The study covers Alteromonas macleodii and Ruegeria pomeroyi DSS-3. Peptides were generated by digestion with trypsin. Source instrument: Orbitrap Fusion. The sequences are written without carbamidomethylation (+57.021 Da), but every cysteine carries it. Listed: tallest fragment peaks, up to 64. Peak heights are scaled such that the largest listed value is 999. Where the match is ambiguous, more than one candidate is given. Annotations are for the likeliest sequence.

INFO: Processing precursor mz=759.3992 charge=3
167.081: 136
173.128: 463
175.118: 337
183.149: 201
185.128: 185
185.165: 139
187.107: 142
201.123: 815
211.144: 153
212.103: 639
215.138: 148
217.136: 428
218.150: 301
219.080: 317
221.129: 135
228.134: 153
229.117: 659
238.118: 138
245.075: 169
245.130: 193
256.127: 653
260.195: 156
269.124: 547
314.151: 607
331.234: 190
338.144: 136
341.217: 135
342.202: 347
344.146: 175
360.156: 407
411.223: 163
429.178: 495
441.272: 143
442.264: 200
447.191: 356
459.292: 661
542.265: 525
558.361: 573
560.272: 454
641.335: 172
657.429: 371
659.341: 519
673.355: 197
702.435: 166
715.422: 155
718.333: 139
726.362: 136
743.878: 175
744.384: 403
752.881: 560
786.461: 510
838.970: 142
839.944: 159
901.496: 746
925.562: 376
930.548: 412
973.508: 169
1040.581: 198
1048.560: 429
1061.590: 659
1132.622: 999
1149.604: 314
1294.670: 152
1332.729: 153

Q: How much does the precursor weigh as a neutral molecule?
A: (m/z − 1.00728) × 3 = 2275.176 Da.

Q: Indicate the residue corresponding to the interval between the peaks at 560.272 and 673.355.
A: The difference is 113.083, which corresponds to leucine or isoleucine (L/I), residue mass 113.084.

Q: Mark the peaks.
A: 218.150 y(2) +AK, 331.234 y(3) +L, 459.292 y(4) +Q, 558.361 y(5) +V, 657.429 y(6) +V, 786.461 y(7) +E, 901.496 y(8) +D, 1048.560 y(9) +F, 1149.604 y(10) +T, 752.881 y(14)^2+, 201.123 b(2) +LS, 560.272 b(5) +MID, 673.355 b(6) +L, 442.264 y(4)-NH3, 743.878 y(14)-H2O^2+, 744.384 y(14)-NH3^2+, 314.151 b(3)-H2O, 542.265 b(5)-H2O, 173.128 a(2), 185.128 internal-LA, 212.103 internal-PN, 217.136 internal-MI-CO, 219.080 internal-SM, 228.134 internal-VQ, 229.117 internal-ID, 245.075 internal-DE, 245.130 internal-MI, 269.124 internal-PNG, 341.217 internal-VQL, 342.202 internal-IDL, 344.146 internal-DEV, 360.156 internal-MID, 441.272 internal-IDLV, 447.191 internal-SMID

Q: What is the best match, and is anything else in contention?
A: LSMIDLVPNGSTFDEVVQLAK, 98%

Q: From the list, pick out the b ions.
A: b2, b5 and b6.